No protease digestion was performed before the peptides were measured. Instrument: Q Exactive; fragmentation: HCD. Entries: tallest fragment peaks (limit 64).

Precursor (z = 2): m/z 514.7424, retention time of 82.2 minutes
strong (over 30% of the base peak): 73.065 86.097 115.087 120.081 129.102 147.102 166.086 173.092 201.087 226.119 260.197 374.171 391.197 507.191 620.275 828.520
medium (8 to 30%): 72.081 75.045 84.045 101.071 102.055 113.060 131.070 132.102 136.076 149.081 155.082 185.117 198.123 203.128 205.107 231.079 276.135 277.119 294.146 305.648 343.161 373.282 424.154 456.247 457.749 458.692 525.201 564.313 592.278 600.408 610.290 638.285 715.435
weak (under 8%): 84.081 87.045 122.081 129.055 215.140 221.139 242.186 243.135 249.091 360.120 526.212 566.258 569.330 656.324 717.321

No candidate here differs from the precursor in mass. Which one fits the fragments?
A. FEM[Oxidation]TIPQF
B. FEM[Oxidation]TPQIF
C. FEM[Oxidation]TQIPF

A, peptide FEM[Oxidation]TIPQF.

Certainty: very high
Fragment ions:
immonium L/I	86.097
immonium F	120.081
y1	166.086
y3	391.197
b4-H2O	507.191
y3-NH3	374.171
b5-H2O	620.275
b4	525.201
a5	610.290
b5	638.285
immonium E-H2O	84.045
immonium Q	101.071
immonium E	102.055
b3	424.154
b2	277.119
y2	294.146
y2-H2O	276.135
b6-H2O	717.321